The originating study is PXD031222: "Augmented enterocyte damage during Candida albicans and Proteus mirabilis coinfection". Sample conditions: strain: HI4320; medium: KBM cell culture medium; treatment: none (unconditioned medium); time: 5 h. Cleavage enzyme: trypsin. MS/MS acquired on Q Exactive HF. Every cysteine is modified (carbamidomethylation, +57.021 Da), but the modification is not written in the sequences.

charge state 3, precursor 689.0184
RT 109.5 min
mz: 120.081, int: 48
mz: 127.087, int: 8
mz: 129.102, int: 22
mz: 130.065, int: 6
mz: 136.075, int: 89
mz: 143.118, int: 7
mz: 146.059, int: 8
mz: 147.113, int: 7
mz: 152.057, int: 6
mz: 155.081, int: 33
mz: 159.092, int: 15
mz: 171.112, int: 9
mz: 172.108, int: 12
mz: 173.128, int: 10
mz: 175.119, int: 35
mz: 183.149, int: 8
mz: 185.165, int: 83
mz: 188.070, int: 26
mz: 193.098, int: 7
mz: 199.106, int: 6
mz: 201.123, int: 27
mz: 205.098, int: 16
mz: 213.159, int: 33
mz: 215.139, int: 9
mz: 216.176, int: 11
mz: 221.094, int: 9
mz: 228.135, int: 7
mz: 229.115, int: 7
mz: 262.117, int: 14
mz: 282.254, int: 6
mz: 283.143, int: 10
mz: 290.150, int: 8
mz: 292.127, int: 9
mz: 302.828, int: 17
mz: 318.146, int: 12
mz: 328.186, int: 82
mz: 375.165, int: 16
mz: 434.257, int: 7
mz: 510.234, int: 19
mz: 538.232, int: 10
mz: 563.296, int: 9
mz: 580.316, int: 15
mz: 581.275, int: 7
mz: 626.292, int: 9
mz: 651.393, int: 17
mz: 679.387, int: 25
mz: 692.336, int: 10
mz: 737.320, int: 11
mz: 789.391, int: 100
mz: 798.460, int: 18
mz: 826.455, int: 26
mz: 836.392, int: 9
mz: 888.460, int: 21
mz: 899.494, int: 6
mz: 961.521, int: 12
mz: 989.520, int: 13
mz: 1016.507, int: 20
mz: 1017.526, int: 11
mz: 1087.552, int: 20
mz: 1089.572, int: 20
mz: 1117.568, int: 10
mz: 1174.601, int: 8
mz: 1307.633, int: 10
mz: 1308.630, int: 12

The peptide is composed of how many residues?
It has 18 residues.

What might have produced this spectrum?
LVDLPGYGYAQVPEEMKR, 0.99

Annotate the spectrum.
175.119	y1
434.257	y3
563.296	y4
692.336	y5
789.391	y6
888.460	y7
1087.552	y9
1307.633	y11
213.159	b2
328.186	b3
185.165	a2
127.087	int(PG-CO)
155.081	int(PG)
193.098	int(GY-CO)
221.094	int(GY)
228.135	int(QV)
292.127	int(GYA)
318.146	int(PGY)
375.165	int(PGYG)
538.232	int(PGYGY)
136.075	immonium Y
1308.630	y11 13C

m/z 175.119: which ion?
mz=175.119; ion=y1; description=the last residue (R), charge 1+